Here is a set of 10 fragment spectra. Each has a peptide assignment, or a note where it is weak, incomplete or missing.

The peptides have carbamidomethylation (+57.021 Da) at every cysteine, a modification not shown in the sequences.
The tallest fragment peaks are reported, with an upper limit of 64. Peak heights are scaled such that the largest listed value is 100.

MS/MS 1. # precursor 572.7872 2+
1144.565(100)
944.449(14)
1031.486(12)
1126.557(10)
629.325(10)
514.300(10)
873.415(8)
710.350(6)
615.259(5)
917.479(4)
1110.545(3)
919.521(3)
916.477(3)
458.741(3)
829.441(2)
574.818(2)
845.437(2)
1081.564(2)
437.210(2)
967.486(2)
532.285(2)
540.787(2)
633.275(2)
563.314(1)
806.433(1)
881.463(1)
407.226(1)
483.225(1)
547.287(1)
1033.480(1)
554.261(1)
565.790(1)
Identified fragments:
563.314,y4+
710.350,y5+ +M[+15.9949]
873.415,y6+ +Y
437.210,y6++
944.449,y7+ +A
1031.486,y8+ +S
967.486,y8-CH4SO+
540.787,prec-CH4SO++
1144.565,prec+
Candidates:
1) ISAYM[+15.9949]K[+86.0368]SSR (confidence 0.90)
Precursor neutral mass: 1143.560 Da

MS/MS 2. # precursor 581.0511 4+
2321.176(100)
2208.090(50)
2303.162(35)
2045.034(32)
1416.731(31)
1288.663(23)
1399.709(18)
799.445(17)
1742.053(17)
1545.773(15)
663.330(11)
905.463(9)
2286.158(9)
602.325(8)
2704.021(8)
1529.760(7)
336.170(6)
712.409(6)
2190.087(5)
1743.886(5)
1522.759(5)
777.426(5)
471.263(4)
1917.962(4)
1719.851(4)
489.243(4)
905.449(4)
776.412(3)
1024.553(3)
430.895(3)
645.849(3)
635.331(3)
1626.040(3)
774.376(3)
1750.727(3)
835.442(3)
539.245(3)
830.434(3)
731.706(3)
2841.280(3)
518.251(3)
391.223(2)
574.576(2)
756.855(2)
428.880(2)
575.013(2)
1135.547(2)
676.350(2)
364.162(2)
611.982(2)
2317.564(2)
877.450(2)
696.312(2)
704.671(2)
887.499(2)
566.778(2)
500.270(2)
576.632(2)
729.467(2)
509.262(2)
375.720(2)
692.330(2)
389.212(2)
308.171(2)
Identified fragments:
489.243,y4+
602.325,y5+ +L
887.499,y7+ +AK[+86.0368]
1024.553,y8+ +H
1288.663,y10+ +TY
1416.731,y11+ +Q
1545.773,y12+ +E
2045.034,y16+
2208.090,y17+ +Y
663.330,b5+
776.412,b6+ +L
905.463,b7+ +E
1719.851,b13+
799.445,y6-NH3+
1399.709,y11-NH3+
2190.087,y17-H2O+
2321.176,prec+
500.270,KEEL internal
Candidates:
1) LYKEELEQTYHAK[+86.0368]LENAR (confidence 0.80)
Precursor neutral mass: 2320.175 Da

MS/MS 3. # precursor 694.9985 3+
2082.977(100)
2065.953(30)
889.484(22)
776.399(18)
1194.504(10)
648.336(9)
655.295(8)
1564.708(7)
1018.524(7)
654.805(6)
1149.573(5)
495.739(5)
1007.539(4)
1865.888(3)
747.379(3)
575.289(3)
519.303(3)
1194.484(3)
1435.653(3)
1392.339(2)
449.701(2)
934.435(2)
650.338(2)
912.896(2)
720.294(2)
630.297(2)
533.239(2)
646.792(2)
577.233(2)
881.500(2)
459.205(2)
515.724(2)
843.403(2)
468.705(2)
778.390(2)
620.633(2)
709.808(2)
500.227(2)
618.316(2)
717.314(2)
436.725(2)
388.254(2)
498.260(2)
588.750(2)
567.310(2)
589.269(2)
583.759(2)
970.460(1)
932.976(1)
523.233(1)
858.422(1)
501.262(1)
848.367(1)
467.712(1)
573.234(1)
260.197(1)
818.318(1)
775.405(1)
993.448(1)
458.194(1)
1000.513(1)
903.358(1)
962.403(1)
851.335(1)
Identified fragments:
260.197,y2+ +LK
388.254,y3+ +Q
519.303,y4+ +M
648.336,y5+ +E
776.399,y6+ +Q
889.484,y7+ +L
1018.524,y8+ +E
1149.573,y9+ +M
575.289,y9++
720.294,b6+
934.435,b7+ +K[+86.0368]
467.712,b7++
533.239,b8++ +M
1194.504,b9+ +E
1435.653,b11+ +LQ
1564.708,b12+ +E
848.367,b13++ +M
436.725,y7-NH3++
1000.513,y8-H2O+
501.262,y8-NH3++
573.234,b5-H2O+
459.205,b7-NH3++
588.750,b9-H2O++
709.808,b11-NH3++
2082.977,prec+
Candidates:
1) AM[+15.9949]KDEEK[+86.0368]MELQEMQLK (confidence 0.90)
From protein: Tropomyosin beta chain (Tpm2, P58774) | Species: Mus musculus | Precursor neutral mass: 2081.974 Da

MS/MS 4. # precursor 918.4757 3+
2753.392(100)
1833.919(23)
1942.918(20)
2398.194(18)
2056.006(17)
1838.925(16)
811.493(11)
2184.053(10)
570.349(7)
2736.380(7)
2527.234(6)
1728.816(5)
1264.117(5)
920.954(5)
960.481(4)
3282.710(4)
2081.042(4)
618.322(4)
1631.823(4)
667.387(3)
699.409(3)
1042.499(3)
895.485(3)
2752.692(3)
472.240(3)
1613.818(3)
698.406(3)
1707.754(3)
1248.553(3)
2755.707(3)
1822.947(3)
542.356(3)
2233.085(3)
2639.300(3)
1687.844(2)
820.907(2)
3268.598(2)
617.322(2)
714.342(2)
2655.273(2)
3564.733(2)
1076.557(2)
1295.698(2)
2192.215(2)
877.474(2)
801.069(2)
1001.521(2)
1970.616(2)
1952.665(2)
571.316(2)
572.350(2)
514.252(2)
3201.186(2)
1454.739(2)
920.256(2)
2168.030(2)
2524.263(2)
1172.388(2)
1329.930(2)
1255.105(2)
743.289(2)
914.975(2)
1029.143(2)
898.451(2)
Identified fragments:
667.387,y6+
895.485,y8+ +LD
1295.698,y12+
1942.918,y18+
2056.006,y19+ +I
2184.053,y20+ +Q
2398.194,y21+ +K[+86.0368]
2527.234,y22+ +E
1264.117,y22++
570.349,b4+
698.406,b5+ +Q
811.493,b6+ +I
1255.105,y22-H2O++
820.907,b14-H2O++
920.954,b16-H2O++
542.356,a4+
2753.392,prec+
472.240,EK[+86.0368]Q internal
Candidates:
1) LIEK[+86.0368]QISQMADDTVAELDQHLAAK (confidence 0.40)
Precursor neutral mass: 2752.405 Da

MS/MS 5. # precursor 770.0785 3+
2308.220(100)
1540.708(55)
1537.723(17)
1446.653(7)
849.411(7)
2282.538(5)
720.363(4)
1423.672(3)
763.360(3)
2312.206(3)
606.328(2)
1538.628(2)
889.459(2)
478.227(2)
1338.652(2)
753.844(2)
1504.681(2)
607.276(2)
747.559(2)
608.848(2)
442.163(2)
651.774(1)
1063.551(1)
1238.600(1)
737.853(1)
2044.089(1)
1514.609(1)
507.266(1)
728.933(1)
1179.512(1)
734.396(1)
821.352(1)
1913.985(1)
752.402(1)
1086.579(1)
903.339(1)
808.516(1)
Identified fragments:
889.459,y7+
608.848,y9++ +LK[+86.0368]
752.402,y12++ +ESA
507.266,b4+
606.328,b5+ +V
734.396,b6+ +Q
1086.579,y8-NH3+
2308.220,prec+
Candidates:
1) HQLQVQAESALK[+86.0368]EQEDLKK (confidence 0.35)
Precursor neutral mass: 2307.214 Da

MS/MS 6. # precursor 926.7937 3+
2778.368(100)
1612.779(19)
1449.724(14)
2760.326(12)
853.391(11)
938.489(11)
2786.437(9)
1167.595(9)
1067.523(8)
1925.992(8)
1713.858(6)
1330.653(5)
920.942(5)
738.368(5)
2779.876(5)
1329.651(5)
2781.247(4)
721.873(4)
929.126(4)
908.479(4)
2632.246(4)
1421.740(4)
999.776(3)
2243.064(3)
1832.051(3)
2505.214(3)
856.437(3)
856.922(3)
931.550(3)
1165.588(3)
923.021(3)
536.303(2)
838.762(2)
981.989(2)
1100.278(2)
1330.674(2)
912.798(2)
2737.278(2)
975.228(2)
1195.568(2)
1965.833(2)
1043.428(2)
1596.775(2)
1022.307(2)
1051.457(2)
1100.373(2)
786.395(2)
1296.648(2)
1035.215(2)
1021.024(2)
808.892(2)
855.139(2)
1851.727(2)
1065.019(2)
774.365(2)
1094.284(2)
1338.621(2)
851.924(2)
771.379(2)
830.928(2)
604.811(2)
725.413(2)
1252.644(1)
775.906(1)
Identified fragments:
536.303,y4+
738.368,y6+ +SD
853.391,y7+ +D
1067.523,y8+ +K[+86.0368]
1329.651,y10+ +YV
721.873,y11++ +L
786.395,y12++ +E
920.942,y15++ +PGD
938.489,b9+
1449.724,b14+
1612.779,b15+ +Y
856.437,b16++ +V
1925.992,b17+ +K[+86.0368]
2243.064,b20+ +DSD
1195.568,b21++ +F
2632.246,b23+ +LE
1330.653,y23-NH3++
2778.368,prec+
Candidates:
1) TSDGTIHLLPGDELYVK[+86.0368]DSDFLEK (confidence 0.40)
Precursor neutral mass: 2777.359 Da

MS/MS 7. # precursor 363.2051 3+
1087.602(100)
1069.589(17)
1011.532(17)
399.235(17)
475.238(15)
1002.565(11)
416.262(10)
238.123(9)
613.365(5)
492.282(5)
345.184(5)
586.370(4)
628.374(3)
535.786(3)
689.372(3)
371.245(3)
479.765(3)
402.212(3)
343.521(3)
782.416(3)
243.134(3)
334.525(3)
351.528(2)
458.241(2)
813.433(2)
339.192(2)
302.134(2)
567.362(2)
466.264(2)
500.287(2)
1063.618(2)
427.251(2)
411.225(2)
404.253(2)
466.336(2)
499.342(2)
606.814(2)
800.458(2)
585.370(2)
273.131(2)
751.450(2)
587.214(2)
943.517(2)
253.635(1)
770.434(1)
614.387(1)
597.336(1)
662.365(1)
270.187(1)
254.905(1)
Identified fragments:
475.238,y3+ +HYR
238.123,y3++
689.372,y4+ +K[+86.0368]
345.184,y4++
270.187,b2+ +RL
399.235,b3+ +E
613.365,b4+ +K[+86.0368]
371.245,a3+
585.370,a4+
Candidates:
1) RLEK[+86.0368]HYR (confidence 0.75)
Precursor neutral mass: 1086.593 Da

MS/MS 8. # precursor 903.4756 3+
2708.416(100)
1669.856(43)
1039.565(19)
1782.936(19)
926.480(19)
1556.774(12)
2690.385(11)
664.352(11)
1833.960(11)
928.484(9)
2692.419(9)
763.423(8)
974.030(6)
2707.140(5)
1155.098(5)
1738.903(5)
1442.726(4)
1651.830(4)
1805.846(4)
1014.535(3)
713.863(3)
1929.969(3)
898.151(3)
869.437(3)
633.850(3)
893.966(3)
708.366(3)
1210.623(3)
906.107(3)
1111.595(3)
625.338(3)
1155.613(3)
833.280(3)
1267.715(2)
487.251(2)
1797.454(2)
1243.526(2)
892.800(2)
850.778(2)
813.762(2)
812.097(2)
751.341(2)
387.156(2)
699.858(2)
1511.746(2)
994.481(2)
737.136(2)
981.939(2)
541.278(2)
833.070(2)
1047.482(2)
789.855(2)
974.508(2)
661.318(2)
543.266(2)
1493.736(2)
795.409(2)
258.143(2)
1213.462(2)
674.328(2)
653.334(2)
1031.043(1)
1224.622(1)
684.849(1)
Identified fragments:
664.352,y6+
763.423,y7+ +V
926.480,y8+ +Y
1039.565,y9+ +L
633.850,y11++ +NI
1833.960,y15+
974.030,y16++ +I
1111.595,y18++ +FQ
1155.098,y19++ +S
487.251,b5+
1442.726,b12+
1556.774,b13+ +N
1669.856,b14+ +I
1782.936,b15+ +L
625.338,y11-NH3++
1210.623,y20-NH3++
1651.830,b14-H2O+
1014.535,b17-NH3++
2708.416,prec+
Candidates:
1) ASIQSFQIK[+86.0368]HSENILYVSSETIK (confidence 0.40)
Precursor neutral mass: 2707.405 Da

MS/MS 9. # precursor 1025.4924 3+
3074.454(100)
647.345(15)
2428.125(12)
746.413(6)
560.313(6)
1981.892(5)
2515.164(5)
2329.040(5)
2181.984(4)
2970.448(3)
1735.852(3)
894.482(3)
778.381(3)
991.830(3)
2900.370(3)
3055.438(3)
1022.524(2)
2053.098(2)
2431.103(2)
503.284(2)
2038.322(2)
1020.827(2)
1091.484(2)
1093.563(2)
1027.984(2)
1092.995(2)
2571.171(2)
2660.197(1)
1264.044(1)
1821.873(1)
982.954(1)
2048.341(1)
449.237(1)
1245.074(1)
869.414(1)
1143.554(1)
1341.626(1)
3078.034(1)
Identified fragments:
560.313,y5+
647.345,y6+ +S
746.413,y7+ +V
1022.524,y9+ +EF
1093.563,y10+ +A
449.237,b4+
1821.873,b15+
1981.892,b16+ +C
2181.984,b18+ +AE
1091.484,b18++
2329.040,b19+ +F
2428.125,b20+ +V
2515.164,b21+ +S
2900.370,b25+
982.954,b16-NH3++
3074.454,prec+
Candidates:
1) YTALVDQEEK[+86.0368]EDVKSCAEFVSGSQLR (confidence 0.20)
2) YTALVDQEEKEDVK[+86.0368]SCAEFVSGSQLR (confidence 0.20)
The doubt is over which residue is modified.
Precursor neutral mass: 3073.455 Da

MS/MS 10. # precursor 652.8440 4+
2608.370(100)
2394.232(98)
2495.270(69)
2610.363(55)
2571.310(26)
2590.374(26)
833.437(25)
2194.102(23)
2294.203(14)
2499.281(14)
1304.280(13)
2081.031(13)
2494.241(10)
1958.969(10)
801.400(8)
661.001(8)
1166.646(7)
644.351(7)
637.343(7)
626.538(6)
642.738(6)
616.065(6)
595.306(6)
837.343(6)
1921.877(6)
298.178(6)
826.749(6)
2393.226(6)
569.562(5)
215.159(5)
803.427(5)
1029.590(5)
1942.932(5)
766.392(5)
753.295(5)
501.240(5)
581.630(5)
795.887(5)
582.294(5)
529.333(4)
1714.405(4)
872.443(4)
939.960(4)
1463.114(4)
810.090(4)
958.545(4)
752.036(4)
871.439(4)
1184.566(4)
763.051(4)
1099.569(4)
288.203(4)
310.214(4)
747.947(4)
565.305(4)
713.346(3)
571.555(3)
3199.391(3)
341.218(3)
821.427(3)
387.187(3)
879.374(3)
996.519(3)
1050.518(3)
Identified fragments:
958.545,y8+
1029.590,y9+ +A
1166.646,y10+ +H
871.439,y14++
2081.031,y17+ +TTH
2194.102,y18+ +L
2394.232,y20+ +TV
2495.270,y21+ +T
939.960,b17++
821.427,b21+++
298.178,b3-H2O+
2608.370,prec+
Candidates:
1) LTTVLTTHHHWDHAGGNEK[+114.0429]LVK (confidence 0.25)
2) LTTVLTTHHHWDHAGGNEKLVK[+114.0429] (confidence 0.10)
The doubt is over which residue is modified.
Precursor neutral mass: 2607.347 Da

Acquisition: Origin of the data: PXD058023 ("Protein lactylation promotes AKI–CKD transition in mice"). The sample was prepared from Mus musculus. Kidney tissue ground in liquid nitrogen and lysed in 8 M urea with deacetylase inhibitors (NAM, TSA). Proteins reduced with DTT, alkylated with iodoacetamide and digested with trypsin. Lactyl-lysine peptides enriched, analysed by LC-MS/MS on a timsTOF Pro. The peptides come from proteins digested with trypsin. Mass spectrometer used: timsTOF Pro. Charge deconvolution was applied to those fragments whose charge was readable.